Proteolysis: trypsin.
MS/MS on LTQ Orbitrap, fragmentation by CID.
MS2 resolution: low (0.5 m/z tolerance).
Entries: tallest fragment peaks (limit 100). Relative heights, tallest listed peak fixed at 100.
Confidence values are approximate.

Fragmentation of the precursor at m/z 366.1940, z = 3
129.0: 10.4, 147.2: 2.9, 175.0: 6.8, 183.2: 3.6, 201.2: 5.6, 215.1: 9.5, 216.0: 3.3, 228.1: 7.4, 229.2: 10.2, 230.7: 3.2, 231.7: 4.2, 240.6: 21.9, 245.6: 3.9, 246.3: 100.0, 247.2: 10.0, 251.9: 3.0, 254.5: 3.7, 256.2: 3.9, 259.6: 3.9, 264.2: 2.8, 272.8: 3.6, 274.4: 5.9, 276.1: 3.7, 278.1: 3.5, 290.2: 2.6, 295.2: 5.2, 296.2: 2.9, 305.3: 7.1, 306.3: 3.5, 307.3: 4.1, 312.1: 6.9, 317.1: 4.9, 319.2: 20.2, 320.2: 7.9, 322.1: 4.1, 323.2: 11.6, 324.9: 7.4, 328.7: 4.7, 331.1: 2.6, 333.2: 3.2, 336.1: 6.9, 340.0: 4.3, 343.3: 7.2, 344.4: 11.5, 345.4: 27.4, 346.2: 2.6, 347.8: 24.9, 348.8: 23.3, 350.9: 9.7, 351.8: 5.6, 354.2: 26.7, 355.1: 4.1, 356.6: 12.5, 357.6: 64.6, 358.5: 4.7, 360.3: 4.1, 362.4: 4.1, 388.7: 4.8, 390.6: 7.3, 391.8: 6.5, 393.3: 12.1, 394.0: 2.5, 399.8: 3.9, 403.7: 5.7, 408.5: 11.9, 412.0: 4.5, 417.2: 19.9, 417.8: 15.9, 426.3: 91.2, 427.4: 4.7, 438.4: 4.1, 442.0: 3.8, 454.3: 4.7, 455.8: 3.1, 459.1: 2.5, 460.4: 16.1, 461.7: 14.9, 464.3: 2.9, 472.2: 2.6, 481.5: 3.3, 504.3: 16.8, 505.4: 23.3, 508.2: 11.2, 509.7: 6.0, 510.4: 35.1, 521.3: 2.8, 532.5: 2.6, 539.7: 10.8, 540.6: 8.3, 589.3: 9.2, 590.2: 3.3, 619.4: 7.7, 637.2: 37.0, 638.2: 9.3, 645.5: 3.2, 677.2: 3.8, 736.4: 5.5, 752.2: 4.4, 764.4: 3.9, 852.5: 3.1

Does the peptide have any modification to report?
No modification to report.

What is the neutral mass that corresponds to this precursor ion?
1095.560 Da [(m/z − 1.00728) × 3].

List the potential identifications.
1. SSHPVEVDVK | 99%

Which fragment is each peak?
ion	m/z
y_2+	246.3
y_4+	460.4
y_5+	589.3
y_7++	393.3
y_8++	461.7
y_9++	505.4
b_2+	175.0
b_3+	312.1
b_5+	508.2
b_6+	637.2
b_6++	319.2
b_7+	736.4
b_8++	426.3
y_1-H2O+	129.0
y_2-NH3+	229.2
b_8-H2O++	417.2
y_5+ isotope	590.2
b_6+ isotope	638.2

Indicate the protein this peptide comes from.
Aminopeptidase (Tb11.02.1070, Q386F5), residues 378 to 387.